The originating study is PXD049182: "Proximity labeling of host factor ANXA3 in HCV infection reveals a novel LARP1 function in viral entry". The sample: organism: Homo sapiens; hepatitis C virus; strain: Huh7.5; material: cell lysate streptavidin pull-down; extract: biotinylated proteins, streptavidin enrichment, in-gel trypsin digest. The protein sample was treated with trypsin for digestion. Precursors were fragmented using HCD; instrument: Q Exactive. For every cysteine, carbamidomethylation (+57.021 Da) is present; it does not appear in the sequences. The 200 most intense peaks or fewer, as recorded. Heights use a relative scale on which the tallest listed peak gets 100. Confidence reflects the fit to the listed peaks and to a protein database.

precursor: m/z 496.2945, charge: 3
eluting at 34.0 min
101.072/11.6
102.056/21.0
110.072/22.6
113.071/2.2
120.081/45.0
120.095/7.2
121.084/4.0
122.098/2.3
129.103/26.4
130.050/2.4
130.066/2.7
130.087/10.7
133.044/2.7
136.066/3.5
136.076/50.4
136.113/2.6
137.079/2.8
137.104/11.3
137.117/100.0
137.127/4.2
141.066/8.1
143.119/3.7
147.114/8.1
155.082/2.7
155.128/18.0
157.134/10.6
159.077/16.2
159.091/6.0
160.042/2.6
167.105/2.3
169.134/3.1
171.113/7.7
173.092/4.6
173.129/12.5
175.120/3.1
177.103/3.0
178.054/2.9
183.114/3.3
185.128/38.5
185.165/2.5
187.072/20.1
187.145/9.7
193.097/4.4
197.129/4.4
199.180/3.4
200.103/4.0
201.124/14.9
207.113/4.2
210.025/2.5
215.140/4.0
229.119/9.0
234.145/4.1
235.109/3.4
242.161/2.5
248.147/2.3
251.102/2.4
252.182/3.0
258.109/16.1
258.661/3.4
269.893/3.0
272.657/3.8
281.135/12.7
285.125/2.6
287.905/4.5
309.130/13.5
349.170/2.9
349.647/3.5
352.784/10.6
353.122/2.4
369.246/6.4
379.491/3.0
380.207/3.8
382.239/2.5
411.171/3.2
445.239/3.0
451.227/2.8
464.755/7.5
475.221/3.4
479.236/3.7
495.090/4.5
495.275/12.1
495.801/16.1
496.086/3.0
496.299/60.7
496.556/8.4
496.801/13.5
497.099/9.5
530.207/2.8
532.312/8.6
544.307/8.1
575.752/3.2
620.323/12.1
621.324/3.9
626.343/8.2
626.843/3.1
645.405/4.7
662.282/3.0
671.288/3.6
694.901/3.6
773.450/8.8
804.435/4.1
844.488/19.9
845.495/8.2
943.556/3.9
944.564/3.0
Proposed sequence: VK(+8)GGGHVAQIYAIR(+10), 99%
Mods: a heavy SILAC label on K2 and a heavy SILAC label on R14
Elemental formula: C54[13C]12H109N15[15N]6O17
Theoretical neutral mass: 1485.8535 Da
Error: +5.5 ppm
Share of listed intensity explained: 24%
Cleavages seen: 7 of 13
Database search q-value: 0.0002
Protein: Small ribosomal subunit protein uS9 (RPS16, P62249)
Position in protein: 72-85
Observed mass: 1485.862 Da
Order not fixed by the main ion series: V1-K2, G3-H6, Q9-I10, A12-I13
Annotation:
101.072: imm(Q)
110.072: imm(H)
136.076: imm(Y)
137.079: imm(Y) isotope
167.105: b4-NH3(2+)
185.128: y1
272.657: b6(2+)
309.130: internal-GGGH
369.246: y3
532.312: y4
544.307: b6
626.343: y12(2+)
626.843: y12(2+) isotope
773.450: y6
844.488: y7
845.495: y7 isotope
943.556: y8
944.564: y8 isotope